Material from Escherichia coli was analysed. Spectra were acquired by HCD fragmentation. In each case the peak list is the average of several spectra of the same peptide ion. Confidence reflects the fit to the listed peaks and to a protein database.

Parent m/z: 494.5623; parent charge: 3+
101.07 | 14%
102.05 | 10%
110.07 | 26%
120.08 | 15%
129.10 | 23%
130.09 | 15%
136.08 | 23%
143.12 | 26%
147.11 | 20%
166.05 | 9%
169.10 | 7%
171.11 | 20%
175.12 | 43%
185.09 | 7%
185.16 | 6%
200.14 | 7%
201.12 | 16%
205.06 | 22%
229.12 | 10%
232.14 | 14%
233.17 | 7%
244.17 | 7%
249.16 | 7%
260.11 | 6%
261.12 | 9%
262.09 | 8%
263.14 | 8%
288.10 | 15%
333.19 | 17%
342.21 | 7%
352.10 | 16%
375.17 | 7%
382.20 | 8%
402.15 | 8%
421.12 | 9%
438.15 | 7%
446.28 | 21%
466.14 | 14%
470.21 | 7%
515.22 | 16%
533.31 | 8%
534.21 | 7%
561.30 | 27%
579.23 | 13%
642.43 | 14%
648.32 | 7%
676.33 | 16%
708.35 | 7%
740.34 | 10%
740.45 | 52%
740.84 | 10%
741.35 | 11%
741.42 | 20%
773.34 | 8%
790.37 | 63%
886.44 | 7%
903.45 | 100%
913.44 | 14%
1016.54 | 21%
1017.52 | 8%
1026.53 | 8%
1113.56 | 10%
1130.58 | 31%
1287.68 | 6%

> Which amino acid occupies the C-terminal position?
Residue: arginine (R).

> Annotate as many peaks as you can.
175.12 (y1), 201.12 (int(DI-CO)), 205.06 (b2), 229.12 (int(DI)), 232.14 (y2), 262.09 (int(M[Oxidation]N)), 288.10 (b3-CH4SO), 333.19 (y3), 352.10 (b3), 375.17 (int(M[Oxidation]NI)), 402.15 (b4-CH4SO), 438.15 (a4), 446.28 (y4), 466.14 (b4), 515.22 (b5-CH4SO), 561.30 (y5), 579.23 (b5), 676.33 (y6), 741.35 (parent(2+)), 773.34 (y7-NH3), 790.37 (y7), 886.44 (y8-NH3), 903.45 (y8), 1016.54 (y9), 1017.52 (y9 iso1), 1113.56 (y10-NH3), 1130.58 (y10)

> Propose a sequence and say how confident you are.
M[Oxidation]GM[Oxidation]NIINDDITGR
Probability correct: 99%

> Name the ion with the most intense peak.
The peak at m/z 903.45 belongs to y8, i.e. the last 8 residues (INDDITGR), charge 1+.

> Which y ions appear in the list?
y1, y2, y3, y4, y5, y6, y7, y8, y9 and y10.

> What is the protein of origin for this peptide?
Protein/nucleic acid deglycase 1 (hchA, P31658), residues 238 to 250.

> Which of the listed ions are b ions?
b2, b3, b4 and b5.